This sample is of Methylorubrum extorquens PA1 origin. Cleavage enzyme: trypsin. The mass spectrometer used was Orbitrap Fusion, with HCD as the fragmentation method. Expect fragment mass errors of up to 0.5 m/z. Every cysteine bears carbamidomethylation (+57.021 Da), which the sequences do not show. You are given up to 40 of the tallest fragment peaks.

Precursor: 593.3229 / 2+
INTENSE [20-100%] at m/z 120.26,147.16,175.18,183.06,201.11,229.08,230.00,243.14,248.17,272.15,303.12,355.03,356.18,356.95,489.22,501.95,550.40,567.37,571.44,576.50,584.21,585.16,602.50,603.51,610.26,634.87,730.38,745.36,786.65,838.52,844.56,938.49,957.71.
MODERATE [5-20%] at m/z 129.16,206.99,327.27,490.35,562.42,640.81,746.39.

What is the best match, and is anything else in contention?
EVLNQIWQR
Confidence in the match: 0.99
Other possibilities: none in contention

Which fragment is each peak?
175.18 is y1, 303.12 is y2, 489.22 is y3, 602.50 is y4, 730.38 is y5, 844.56 is y6, 957.71 is y7, 229.08 is b2, 567.37 is b5-NH3, 201.11 is a2, 490.35 is y3 isotope, 603.51 is y4 isotope

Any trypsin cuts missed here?
No site was missed.

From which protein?
Endolytic murein transglycosylase (mltG, A0A1P8QKY2), residues 222 to 230; the same sequence is also encoded elsewhere (other genes: 1).

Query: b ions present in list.
b2.

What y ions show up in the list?
y1, y2, y3, y4, y5, y6 and y7.